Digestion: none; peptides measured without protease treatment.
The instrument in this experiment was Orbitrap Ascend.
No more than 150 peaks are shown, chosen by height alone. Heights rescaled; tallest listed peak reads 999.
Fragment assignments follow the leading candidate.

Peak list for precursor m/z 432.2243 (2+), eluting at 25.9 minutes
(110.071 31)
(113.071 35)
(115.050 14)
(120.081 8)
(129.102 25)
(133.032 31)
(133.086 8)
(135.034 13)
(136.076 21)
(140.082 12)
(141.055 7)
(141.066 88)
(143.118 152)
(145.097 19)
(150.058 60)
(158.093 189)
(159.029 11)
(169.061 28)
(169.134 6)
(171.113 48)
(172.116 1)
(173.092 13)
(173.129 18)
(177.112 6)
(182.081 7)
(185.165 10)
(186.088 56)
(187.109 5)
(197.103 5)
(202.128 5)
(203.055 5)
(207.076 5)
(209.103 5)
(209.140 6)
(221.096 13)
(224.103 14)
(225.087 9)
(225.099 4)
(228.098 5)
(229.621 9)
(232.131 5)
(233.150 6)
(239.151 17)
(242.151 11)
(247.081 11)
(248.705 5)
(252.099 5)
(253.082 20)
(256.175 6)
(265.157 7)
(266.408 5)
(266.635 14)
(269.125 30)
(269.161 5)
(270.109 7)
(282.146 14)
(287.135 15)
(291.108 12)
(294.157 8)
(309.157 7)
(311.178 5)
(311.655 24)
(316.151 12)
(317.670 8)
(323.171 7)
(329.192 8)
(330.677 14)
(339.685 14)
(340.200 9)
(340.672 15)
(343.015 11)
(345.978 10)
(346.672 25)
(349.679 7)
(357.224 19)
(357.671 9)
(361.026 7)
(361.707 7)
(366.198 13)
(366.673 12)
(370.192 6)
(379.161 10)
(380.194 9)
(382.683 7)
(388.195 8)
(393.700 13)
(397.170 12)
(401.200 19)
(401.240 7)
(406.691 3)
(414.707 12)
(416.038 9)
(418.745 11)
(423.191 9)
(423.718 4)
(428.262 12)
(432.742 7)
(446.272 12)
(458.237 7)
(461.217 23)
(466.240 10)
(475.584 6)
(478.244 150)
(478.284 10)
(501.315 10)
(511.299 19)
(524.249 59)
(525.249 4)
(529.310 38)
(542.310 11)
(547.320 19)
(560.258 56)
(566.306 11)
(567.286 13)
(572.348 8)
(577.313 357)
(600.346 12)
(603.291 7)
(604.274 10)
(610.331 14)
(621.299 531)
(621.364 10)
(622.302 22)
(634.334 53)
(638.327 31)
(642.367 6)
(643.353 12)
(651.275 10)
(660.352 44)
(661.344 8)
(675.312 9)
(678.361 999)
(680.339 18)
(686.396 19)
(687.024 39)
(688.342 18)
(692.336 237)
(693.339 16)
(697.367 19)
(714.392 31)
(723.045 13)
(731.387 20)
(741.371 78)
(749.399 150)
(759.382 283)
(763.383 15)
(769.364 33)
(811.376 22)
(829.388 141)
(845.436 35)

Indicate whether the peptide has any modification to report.
Nope.

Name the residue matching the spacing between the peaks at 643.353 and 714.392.
The spacing of 71.039 matches alanine (A), whose residue mass is 71.037.

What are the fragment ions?
y1 +M = 150.058; y2 +A = 221.096; y4 +RT = 478.244; y5 +V = 577.313; y6 +T = 678.361; y6^2 = 339.685; y7 +A = 749.399; b2 +NA = 186.088; b3 +T = 287.135; b5 +VR = 542.310; b6 +T = 643.353; b7 +A = 714.392; y4-NH3 = 461.217; y6-H2O = 660.352; y6-H2O^2 = 330.677; y7-H2O = 731.387; y7-H2O^2 = 366.198; b2-NH3 = 169.061; b3-H2O = 269.125; b3-NH3 = 270.109; b7-NH3 = 697.367; a2 = 158.093; a7 = 686.396; AT-CO internal = 145.097; AT internal = 173.092; VR internal = 256.175; RTA internal = 329.192; TVR internal = 357.224; ATVR internal = 428.262

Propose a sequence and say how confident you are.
{"NATVRTAM": 0.99}

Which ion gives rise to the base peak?
The identity of the m/z 678.361 peak is y6: the last 6 residues (TVRTAM), charge 1+.

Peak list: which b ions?
b2, b3, b5, b6 and b7.

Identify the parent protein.
Activating signal cointegrator 1 complex subunit 3 (ASCC3, Q8N3C0), residues 726 to 733.